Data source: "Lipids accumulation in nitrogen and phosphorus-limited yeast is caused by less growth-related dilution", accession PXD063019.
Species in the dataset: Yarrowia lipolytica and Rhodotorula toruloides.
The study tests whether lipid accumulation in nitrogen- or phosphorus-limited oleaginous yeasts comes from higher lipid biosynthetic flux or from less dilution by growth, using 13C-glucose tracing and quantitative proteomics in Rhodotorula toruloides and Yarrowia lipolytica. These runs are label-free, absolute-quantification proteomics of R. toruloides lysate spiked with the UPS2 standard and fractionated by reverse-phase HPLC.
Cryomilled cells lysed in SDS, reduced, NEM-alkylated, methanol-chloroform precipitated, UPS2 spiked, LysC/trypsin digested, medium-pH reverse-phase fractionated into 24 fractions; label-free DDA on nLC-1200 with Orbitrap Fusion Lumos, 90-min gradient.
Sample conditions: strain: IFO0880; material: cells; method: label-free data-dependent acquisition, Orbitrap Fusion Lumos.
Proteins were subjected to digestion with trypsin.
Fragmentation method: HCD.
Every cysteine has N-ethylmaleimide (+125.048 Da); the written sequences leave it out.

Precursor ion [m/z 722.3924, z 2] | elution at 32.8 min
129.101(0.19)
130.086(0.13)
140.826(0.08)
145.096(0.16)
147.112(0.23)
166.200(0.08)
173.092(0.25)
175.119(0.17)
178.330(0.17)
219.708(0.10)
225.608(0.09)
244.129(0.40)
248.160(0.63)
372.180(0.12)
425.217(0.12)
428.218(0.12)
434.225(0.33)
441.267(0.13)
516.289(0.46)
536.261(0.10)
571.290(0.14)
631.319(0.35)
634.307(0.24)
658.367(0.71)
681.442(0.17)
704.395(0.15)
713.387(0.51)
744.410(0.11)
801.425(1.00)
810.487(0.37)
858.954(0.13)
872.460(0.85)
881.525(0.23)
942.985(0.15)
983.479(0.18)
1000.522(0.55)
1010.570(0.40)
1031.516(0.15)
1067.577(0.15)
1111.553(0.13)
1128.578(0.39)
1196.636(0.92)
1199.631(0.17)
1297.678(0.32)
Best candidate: RAAIVAVEAEGETK
P(correct): 99%
Calculated mass: 1442.7729 Da
Share of listed intensity explained: 44%
Bonds covered: 7 of 13
Stretches of unproven order: R1-V7
What each peak is: 1196.64 b12+ | 248.16 y2+ | 713.39 parent-H2O++ | 1010.57 b10+ | 1128.58 y11-NH3+ | 810.49 b8+ | 434.23 y4+ | 1297.68 b13+ | 634.31 y6+ | 881.53 b9+ | 147.11 y1+ | 129.10 y1-H2O+ | 1199.63 y12-NH3+ | 681.44 b7+ | 1067.58 b11+ | 441.27 b9++ | 130.09 y1-NH3+
Another precursor seems to contribute: TAAAQQAGLDGGLNR, charge 2, m/z 721.87; its peaks: 173.09 b2+ | 175.12 y1+ | 244.13 b3+ | 516.29 y5+ | 631.32 y6+ | 801.43 y8+ | 872.46 y9+ | 1000.52 y10+